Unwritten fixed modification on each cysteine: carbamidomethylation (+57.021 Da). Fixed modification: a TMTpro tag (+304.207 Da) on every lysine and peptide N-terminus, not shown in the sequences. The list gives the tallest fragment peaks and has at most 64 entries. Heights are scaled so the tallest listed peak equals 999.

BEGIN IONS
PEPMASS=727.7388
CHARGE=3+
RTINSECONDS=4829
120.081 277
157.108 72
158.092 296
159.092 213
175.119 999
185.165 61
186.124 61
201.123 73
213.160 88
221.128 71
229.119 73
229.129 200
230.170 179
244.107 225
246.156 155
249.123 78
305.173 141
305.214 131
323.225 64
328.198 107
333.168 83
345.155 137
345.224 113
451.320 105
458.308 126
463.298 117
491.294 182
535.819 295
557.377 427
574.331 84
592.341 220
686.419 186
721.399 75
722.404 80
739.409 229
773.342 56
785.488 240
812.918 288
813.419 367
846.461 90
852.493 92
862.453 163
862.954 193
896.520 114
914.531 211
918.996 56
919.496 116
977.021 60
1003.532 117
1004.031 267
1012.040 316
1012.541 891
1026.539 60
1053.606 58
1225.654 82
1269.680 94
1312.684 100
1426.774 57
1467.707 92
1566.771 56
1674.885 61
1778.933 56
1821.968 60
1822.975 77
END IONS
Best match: WTFLSGDREVEVLVAR (very strong, 99%)
Modifications: only the fixed ones
Mass error: +1.4 ppm
Share of listed intensity explained: 67%
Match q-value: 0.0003
Protein: Brevican core protein (Bcan, P55068)
Position in protein: 78-93
Species: Rattus norvegicus
Precursor neutral mass: 2180.195 Da
Order not shown by the fragments: S5-D7
Ion assignments: 120.081 -> F immonium; 157.108 -> y1-H2O; 158.092 -> y1-NH3; 159.092 -> W immonium; 175.119 -> y1; 185.165 -> internal-VL-CO; 201.123 -> internal-LS; 213.160 -> internal-VL; 221.128 -> internal-TF-CO; 229.119 -> internal-EV; 229.129 -> y2-NH3; 246.156 -> y2; 249.123 -> internal-TF; 305.214 -> tag ion; 328.198 -> y3-NH3; 345.224 -> y3; 458.308 -> y4; 463.298 -> a1; 491.294 -> b1; 535.819 -> y9(2+); 557.377 -> y5; 574.331 -> b2-H2O; 592.341 -> b2; 686.419 -> y6; 721.399 -> b3-H2O; 739.409 -> b3; 785.488 -> y7; 812.918 -> b11(2+); 813.419 -> b11(2+) iso1; 852.493 -> b4; 862.453 -> b12(2+); 862.954 -> b12(2+) iso1; 896.520 -> y8-H2O; 914.531 -> y8; 918.996 -> b13(2+); 919.496 -> b13(2+) iso1; 1053.606 -> y9-NH3; 1225.654 -> y11-NH3; 1312.684 -> y12-NH3

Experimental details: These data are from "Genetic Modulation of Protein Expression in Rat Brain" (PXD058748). Species sampled: Rattus norvegicus. Sample conditions: material: whole brain. Enzymatic digestion was performed using trypsin. How were the spectra acquired? On Orbitrap Fusion, using HCD.